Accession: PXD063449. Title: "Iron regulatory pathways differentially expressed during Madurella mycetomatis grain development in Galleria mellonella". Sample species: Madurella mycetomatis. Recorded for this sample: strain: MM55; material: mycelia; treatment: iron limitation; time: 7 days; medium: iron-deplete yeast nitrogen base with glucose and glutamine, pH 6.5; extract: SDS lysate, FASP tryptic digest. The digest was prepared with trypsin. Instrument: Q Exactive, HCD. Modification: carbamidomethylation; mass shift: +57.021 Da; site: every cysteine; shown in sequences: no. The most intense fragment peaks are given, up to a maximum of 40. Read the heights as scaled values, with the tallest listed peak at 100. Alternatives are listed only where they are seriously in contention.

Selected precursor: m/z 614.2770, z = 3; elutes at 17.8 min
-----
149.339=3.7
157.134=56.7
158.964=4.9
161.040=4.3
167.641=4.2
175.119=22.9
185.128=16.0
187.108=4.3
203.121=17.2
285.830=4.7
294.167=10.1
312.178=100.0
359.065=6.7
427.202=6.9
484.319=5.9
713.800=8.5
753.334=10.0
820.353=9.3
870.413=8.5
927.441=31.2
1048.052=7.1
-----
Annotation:
y1 +R	175.119
y2 +H	312.178
y3 +D	427.202
y7	870.413
y8 +G	927.441
y12++	713.800
b2 +AI	185.128
y2-H2O	294.167
a2	157.134
Assignment: AIMVDCSHGNSNKDHR
Reliability: 90%
Modifications: only the fixed ones
Molecular formula: C72H117N27O26S2
Calculated monoisotopic mass: 1839.8104 Da
Explained intensity: 76%
Source protein: Phospho-2-dehydro-3-deoxyheptonate aldolase (MMYC01_209645, A0A175VQ54)
Residues: 268-283
Neutral mass: 1839.809 Da